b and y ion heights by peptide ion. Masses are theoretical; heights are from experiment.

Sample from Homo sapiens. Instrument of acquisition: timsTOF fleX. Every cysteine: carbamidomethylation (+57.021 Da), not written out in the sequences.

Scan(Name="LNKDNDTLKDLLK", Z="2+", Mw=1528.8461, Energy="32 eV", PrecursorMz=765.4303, MZ=[1383.748,1270.664,1174.631,1157.580,1059.604,1042.553,914.458,830.535,729.487,700.326,616.403,585.299,488.308,471.256], rel_int=[0.13,0.25,0.66,0.11,0.12,0.62,0.54,0.26,0.74,0.95,0.53,0.68,0.81,1.00], label=["b12","b11","y10","b10","y9","b9","b8","y7","y6","b6","y5","b5","y4","b4"])

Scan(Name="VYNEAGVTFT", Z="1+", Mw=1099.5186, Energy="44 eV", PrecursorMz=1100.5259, MZ=[981.468,838.394,834.399,733.352,724.351,634.283,595.309,577.262,506.225,267.134], rel_int=[0.73,0.75,0.68,0.67,0.67,1.00,0.74,0.51,0.64,0.64], label=["b9","y8","b8","b7","y7","b6","y6","b5","b4","y2"])

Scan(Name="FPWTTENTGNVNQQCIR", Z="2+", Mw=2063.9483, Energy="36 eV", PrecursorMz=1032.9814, MZ=[1189.574,1088.527,1034.458,977.436,576.292,532.255], rel_int=[0.12,0.27,0.77,0.63,0.85,1.00], label=["y10","y9","b9","b8","y4","b4"])